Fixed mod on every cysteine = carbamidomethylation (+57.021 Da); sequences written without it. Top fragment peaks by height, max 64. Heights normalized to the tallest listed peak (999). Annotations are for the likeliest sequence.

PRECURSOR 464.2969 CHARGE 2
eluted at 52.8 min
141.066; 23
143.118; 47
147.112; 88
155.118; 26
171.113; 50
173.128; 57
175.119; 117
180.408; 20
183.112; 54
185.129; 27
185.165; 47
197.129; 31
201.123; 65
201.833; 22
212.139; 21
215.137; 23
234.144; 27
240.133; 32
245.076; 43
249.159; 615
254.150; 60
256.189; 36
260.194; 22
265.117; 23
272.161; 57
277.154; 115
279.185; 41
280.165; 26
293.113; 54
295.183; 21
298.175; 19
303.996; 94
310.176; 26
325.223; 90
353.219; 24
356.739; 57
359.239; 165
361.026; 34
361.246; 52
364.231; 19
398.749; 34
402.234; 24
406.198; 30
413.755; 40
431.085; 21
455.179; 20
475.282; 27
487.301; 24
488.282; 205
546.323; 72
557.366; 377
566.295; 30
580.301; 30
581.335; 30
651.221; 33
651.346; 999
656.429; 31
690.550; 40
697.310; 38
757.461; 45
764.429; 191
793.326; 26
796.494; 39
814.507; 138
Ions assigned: 147.11 (y1 +K) | 260.19 (y2 +I) | 361.25 (y3 +T) | 557.37 (y5 +PV) | 279.19 (y5²⁺) | 656.43 (y6 +V) | 814.51 (y8 +GT) | 171.11 (b2 +LG) | 272.16 (b3 +T) | 796.49 (y8-H2O) | 398.75 (y8-H2O²⁺) | 254.15 (b3-H2O) | 353.22 (b4-H2O) | 143.12 (a2) | 280.17 (internal-TVP-H2O) | 298.18 (internal-TVP)
What it could be:
1) LGTVPVTIK (confidence 99%)
Calculated monoisotopic mass: 926.5801 Da
Residues the ladder does not order: P5-V6
Probably co-isolated: YLYEIAR, charge 2, m/z 464.25; its peaks: 175.12 (y1) | 277.15 (b2) | 359.24 (y3) | 488.28 (y4) | 651.35 (y5) | 764.43 (y6)

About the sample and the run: The origin of the sample is Bos taurus. Recorded for this sample: material: hypothalamic arcuate nucleus. Protease used: trypsin. MS/MS on Q Exactive HF, fragmentation by HCD.